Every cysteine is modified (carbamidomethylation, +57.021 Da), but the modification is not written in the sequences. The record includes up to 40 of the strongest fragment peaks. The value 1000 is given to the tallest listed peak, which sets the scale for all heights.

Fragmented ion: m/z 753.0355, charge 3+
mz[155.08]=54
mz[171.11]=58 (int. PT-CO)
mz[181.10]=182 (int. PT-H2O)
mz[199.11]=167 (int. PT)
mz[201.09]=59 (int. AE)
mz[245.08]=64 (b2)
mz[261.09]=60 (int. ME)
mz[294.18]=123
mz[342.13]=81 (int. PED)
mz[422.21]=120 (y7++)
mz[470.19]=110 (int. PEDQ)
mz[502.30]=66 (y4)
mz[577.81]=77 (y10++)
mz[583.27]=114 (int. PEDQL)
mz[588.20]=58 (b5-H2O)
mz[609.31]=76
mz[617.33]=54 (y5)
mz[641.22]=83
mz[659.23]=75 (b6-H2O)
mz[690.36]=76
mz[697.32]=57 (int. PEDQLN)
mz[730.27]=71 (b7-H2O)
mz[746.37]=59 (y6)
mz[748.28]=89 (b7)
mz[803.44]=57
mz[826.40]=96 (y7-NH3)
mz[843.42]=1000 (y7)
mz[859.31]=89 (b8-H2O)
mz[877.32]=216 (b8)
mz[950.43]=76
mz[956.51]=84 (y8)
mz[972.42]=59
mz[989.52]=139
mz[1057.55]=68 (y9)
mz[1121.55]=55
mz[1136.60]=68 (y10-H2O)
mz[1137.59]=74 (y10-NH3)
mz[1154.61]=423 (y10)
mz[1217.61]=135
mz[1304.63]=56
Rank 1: EDMETAAELLPTIPEDQLNK
Confidence: near certain, 99%
Modified residues: none
Precursor mass error: +0.7 ppm
Intensity explained: 79%
From protein: Coatomer subunit beta' (FUG_LOCUS18582, A0A4U9FE65)
Location: 577-596
Precursor neutral mass: 2256.085 Da

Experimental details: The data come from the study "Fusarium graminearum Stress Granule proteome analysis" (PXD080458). Derived from Fusarium graminearum. The study characterises heat shock-induced stress granule-like structures in the wheat pathogen Fusarium graminearum, using purification followed by RNA-seq and proteomics. Proteins in the stress granule-enriched fraction were compared with whole-cell lysate under heat shock to find putative stress granule components, such as the mRNA export factor FgYra1. Stress granule-enriched fraction separated by SDS-PAGE; bands excised and trypsin digested; EASY-nLC-1000 with PepMap C18, 90 min gradient; Q Exactive, positive mode, data-dependent top-10 HCD. Experimental condition: extract: stress granule-enriched fraction. The peptides result from digestion with trypsin. Measurements were performed with Q Exactive as the instrument.